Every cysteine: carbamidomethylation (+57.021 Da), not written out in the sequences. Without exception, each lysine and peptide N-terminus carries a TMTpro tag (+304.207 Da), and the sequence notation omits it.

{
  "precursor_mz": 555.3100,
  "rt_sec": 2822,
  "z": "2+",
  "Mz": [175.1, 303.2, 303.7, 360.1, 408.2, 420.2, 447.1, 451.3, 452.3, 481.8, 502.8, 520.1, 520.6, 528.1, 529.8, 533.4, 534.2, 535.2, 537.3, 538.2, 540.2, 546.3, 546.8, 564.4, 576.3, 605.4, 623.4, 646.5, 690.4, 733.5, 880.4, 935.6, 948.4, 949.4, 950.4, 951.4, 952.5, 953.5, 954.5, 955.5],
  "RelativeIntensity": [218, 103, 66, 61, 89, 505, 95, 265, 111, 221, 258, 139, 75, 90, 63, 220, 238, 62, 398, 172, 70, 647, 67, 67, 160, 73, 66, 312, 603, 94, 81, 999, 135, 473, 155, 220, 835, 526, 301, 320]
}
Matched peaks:
* 175.1 = y1
* 360.1 = y3-NH3
* 420.2 = b1
* 447.1 = y4-NH3
* 533.4 = b2
* 546.3 = precursor-H2O^2
* 646.5 = b3
* 690.4 = y6
* 733.5 = b4
* 935.6 = b6
Match: DIISSDR, 98%
Modifications: only the fixed ones
Theoretical neutral mass: 1108.6049 Da
Bond coverage: 5 of 6
Source protein: UvrABC system protein A (uvrA, A0A291Q5X3)
Species: Streptomyces formicae
Order not fixed by the main ion series: S5-D6

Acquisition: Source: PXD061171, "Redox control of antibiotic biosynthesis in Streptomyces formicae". The sample derives from Streptomyces formicae. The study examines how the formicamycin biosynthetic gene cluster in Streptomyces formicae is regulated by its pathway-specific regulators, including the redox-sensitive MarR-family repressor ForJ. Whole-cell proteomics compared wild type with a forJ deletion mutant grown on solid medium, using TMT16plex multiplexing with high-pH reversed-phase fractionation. Recorded for this sample: material: whole-cell biomass; medium: SFM agar; time: 5 days growth. Enzyme used for proteolysis: trypsin. Instrument = Orbitrap Eclipse; fragmentation = CID. The fragment scans are low resolution (about ±0.5 m/z).